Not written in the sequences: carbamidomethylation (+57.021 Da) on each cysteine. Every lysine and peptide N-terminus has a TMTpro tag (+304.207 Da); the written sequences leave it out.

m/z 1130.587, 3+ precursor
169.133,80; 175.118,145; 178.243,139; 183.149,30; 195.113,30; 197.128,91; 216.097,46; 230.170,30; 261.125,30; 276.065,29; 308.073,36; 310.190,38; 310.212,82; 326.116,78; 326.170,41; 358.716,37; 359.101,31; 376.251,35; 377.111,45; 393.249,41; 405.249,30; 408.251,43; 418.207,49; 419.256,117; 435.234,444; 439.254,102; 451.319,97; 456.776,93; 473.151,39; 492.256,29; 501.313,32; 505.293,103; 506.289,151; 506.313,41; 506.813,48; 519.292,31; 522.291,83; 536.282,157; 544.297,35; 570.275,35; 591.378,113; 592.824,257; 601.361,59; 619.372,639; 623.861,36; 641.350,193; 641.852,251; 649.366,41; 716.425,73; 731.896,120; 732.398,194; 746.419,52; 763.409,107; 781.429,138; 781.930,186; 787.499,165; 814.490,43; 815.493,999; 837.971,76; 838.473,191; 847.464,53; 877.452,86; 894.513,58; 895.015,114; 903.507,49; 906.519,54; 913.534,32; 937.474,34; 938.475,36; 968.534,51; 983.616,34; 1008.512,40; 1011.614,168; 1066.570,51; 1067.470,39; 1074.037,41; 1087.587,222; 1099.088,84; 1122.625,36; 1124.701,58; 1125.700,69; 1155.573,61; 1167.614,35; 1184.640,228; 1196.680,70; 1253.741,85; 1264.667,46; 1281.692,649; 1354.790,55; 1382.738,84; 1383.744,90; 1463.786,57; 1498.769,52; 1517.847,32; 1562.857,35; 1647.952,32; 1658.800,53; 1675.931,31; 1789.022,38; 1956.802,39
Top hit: NSLPVPVLETYNTCDTPPPLNNLTPYR
Chance of being right: 99%
PTMs: only the fixed ones | Formula: C145[13C]7H238N36[15N]2O47S | Explained intensity: 66% | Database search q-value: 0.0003 | Protein: Actin-binding protein WASF2 (WASF2, Q9Y6W5) | Species: Homo sapiens | Observed mass: 3388.739 Da
What each peak is: 175.118 -> y1; 435.234 -> y3; 536.282 -> y4; 649.366 -> y5; 763.409 -> y6; 877.452 -> y7; 1087.587 -> y9; 544.297 -> y9^2; 1184.640 -> y10; 592.824 -> y10^2; 1281.692 -> y11; 641.350 -> y11^2; 1382.738 -> y12; 419.256 -> b1; 506.289 -> b2; 619.372 -> b3; 716.425 -> b4; 815.493 -> b5; 1011.614 -> b7; 1124.701 -> b8; 1253.741 -> b9; 1354.790 -> b10; 1517.847 -> b11; 418.207 -> y3-17; 1167.614 -> y10-17; 1264.667 -> y11-17; 601.361 -> b3-18; 591.378 -> a3; 787.499 -> a5; 983.616 -> a7; 169.133 -> internal PV-28; 195.113 -> internal PP; 197.128 -> internal PV; 216.097 -> internal NT; 261.125 -> internal PY; 276.065 -> internal CD; 310.212 -> internal LPV; 359.101 -> internal TCD-18; 377.111 -> internal TCD; 393.249 -> internal PVPV; 405.249 -> internal PPPL; 439.254 -> internal PVLE; 519.292 -> internal PPPLN; 641.852 -> y11^2+i; 1125.700 -> b8+i; 1383.744 -> y12+i

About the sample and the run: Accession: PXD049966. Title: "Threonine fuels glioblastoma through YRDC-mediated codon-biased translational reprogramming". Species sampled: Homo sapiens. Experimental condition: strain: GSC456; material: glioblastoma stem cells; health: glioblastoma; fraction: 04. Proteins were subjected to digestion with trypsin. Peptides were fragmented with HCD and the spectra were recorded on Orbitrap Fusion Lumos.